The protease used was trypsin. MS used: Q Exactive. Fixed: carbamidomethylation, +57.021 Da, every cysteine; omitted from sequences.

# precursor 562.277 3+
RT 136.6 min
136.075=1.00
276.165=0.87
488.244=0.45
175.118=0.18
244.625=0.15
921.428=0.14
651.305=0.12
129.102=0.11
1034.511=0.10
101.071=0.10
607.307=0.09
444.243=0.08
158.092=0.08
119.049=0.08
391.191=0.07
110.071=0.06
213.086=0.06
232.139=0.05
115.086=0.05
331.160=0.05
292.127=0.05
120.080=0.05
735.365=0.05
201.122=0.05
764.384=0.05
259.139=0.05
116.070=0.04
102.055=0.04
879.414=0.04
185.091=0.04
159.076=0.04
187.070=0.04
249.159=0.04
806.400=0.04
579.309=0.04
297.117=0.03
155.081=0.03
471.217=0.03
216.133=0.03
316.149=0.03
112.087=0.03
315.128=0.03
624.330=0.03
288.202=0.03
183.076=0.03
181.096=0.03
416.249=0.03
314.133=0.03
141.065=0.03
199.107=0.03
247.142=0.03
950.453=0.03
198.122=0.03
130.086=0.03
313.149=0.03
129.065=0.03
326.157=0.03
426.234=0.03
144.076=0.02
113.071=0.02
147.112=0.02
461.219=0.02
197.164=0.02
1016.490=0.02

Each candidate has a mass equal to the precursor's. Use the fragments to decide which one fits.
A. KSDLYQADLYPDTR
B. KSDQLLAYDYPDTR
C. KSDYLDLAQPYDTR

A, i.e. KSDLYQADLYPDTR.

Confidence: very high
Assigned peaks: {"immonium Y": 136.075, "y2": 276.165, "y4": 488.244, "y1": 175.118, "y4^2": 244.625, "b8": 921.428, "y5": 651.305, "b9": 1034.511, "immonium Q": 101.071, "b5": 607.307, "b4": 444.243, "y1-NH3": 158.092, "y3": 391.191, "PD internal": 213.086, "b3": 331.160, "YQ internal": 292.127, "b6": 735.365, "y6": 764.384, "y2-NH3": 259.139, "y7": 879.414, "PD-CO internal": 185.091, "AD-CO internal": 159.076, "AD internal": 187.070, "b7": 806.400, "a5": 579.309, "y4-NH3": 471.217, "b2": 216.133, "SDL internal": 316.149, "immonium R-NH3": 112.087, "QAD internal": 315.128, "a4": 416.249, "b3-NH3": 314.133, "b2-NH3": 199.107, "y8": 950.453, "b2-H2O": 198.122, "b3-H2O": 313.149, "y5^2": 326.157, "b4-H2O": 426.234, "b8^2": 461.219, "b9-H2O": 1016.490}